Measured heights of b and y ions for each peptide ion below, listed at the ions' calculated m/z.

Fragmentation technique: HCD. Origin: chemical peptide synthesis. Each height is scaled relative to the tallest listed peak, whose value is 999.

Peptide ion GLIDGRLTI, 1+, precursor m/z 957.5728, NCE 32
(171.113, 17) "b2"
(233.150, 21) "y2"
(284.197, 49) "b3"
(399.224, 26) "b4"
(559.356, 999) "y5"
(612.346, 177) "b6"
(674.383, 29) "y6"
(725.430, 30) "b7"
(826.478, 39) "b8"

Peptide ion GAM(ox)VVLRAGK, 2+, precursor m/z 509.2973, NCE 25
(129.066, 29) "b2"
(147.113, 102) "y1"
(204.134, 88) "y2"
(275.171, 104) "y3"
(276.101, 686) "b3"
(375.170, 268) "b4"
(431.272, 244) "y4"
(445.268, 999) "y8(2+)"
(474.238, 208) "b5"
(480.787, 194) "y9(2+)"
(544.357, 631) "y5"
(587.322, 75) "b6"
(643.425, 914) "y6"
(742.493, 774) "y7"
(814.460, 137) "b8"
(871.482, 123) "b9"

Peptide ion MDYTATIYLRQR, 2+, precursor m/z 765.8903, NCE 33
(175.119, 104) "y1"
(247.075, 115) "b2"
(303.178, 43) "y2"
(410.138, 65) "b3"
(424.759, 15) "y6(2+)"
(459.279, 16) "y3"
(475.283, 23) "y7(2+)"
(510.801, 32) "y8(2+)"
(511.186, 35) "b4"
(561.325, 47) "y9(2+)"
(572.363, 17) "y4"
(582.223, 16) "b5"
(642.857, 999) "y10(2+)"
(683.271, 14) "b6"
(700.370, 46) "y11(2+)"
(735.426, 53) "y5"
(796.355, 4) "b7"
(848.510, 22) "y6"
(949.558, 35) "y7"
(1020.595, 32) "y8"
(1121.643, 20) "y9"
(1228.603, 21) "b10"
(1284.706, 4) "y10"
(1356.662, 23) "b11"
(1399.733, 3) "y11"

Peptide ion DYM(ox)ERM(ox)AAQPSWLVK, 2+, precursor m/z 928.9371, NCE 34
(147.113, 984) "y1"
(246.181, 999) "y2"
(279.098, 86) "b2"
(359.265, 483) "y3"
(426.133, 52) "b3"
(465.178, 78) "b7(2+)"
(500.697, 117) "b8(2+)"
(545.345, 228) "y4"
(555.176, 18) "b4"
(564.726, 247) "b9(2+)"
(613.252, 56) "b10(2+)"
(632.377, 49) "y5"
(651.853, 29) "y11(2+)"
(656.768, 57) "b11(2+)"
(711.277, 47) "b5"
(729.429, 477) "y6"
(749.808, 40) "b12(2+)"
(858.312, 22) "b6"
(871.424, 38) "y14(2+)"
(928.525, 41) "y8"
(999.562, 34) "y9"
(1128.445, 485) "b9"
(1312.530, 99) "b11"

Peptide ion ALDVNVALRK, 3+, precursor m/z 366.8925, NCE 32
(147.113, 50) "y1"
(185.128, 203) "b2"
(244.171, 27) "y4(2+)"
(293.705, 40) "y5(2+)"
(300.155, 93) "b3"
(303.214, 84) "y2"
(350.727, 118) "y6(2+)"
(399.224, 10) "b4"
(400.261, 71) "y7(2+)"
(416.298, 260) "y3"
(457.775, 79) "y8(2+)"
(487.335, 999) "y4"
(513.267, 13) "b5"
(514.317, 7) "y9(2+)"
(586.404, 450) "y5"
(612.335, 18) "b6"
(700.446, 916) "y6"
(799.515, 100) "y7"
(914.542, 73) "y8"

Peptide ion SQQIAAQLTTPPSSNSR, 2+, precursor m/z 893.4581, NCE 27
(175.119, 10) "y1"
(216.098, 51) "b2"
(262.151, 12) "y2"
(344.156, 159) "b3"
(376.194, 14) "y3"
(457.241, 98) "b4"
(463.226, 28) "y4"
(528.278, 92) "b5"
(550.258, 10) "y5"
(599.315, 94) "b6"
(647.311, 35) "y6"
(721.884, 4) "y14(2+)"
(727.373, 107) "b7"
(744.363, 999) "y7"
(785.913, 30) "y15(2+)"
(840.457, 161) "b8"
(845.411, 213) "y8"
(941.505, 54) "b9"
(946.459, 303) "y9"
(1042.553, 90) "b10"
(1059.543, 185) "y10"
(1187.601, 152) "y11"
(1258.639, 140) "y12"
(1329.676, 165) "y13"
(1442.760, 34) "y14"
(1570.818, 5) "y15"

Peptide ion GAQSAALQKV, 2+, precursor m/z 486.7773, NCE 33
(118.086, 61) "y1"
(129.066, 661) "b2"
(246.181, 999) "y2"
(257.124, 286) "b3"
(279.684, 5) "y5(2+)"
(315.203, 101) "y6(2+)"
(344.156, 105) "b4"
(374.240, 342) "y3"
(415.194, 48) "b5"
(422.748, 22) "y8(2+)"
(428.238, 11) "b9(2+)"
(486.231, 88) "b6"
(487.324, 374) "y4"
(558.361, 440) "y5"
(599.315, 83) "b7"
(629.398, 346) "y6"
(716.430, 739) "y7"
(844.489, 88) "y8"

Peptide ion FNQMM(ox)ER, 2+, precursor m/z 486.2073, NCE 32
(175.119, 693) "y1"
(262.119, 459) "b2"
(304.162, 309) "y2"
(355.652, 30) "y5(2+)"
(390.177, 145) "b3"
(451.197, 579) "y3"
(582.237, 957) "y4"
(668.253, 34) "b5"
(710.296, 999) "y5"
(824.339, 551) "y6"

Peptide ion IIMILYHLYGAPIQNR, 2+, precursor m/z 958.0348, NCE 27
(227.175, 160) "b2"
(358.216, 516) "b3"
(417.220, 94) "y3"
(471.300, 388) "b4"
(584.384, 125) "b5"
(584.815, 307) "y10(2+)"
(627.357, 477) "y5"
(698.394, 118) "y6"
(755.416, 655) "y7"
(779.430, 269) "y13(2+)"
(844.951, 490) "y14(2+)"
(884.506, 507) "b7"
(918.479, 999) "y8"
(997.590, 702) "b8"
(1031.563, 825) "y9"
(1160.654, 482) "b9"
(1168.622, 979) "y10"
(1217.675, 127) "b10"
(1288.712, 428) "b11"
(1331.686, 698) "y11"
(1444.770, 323) "y12"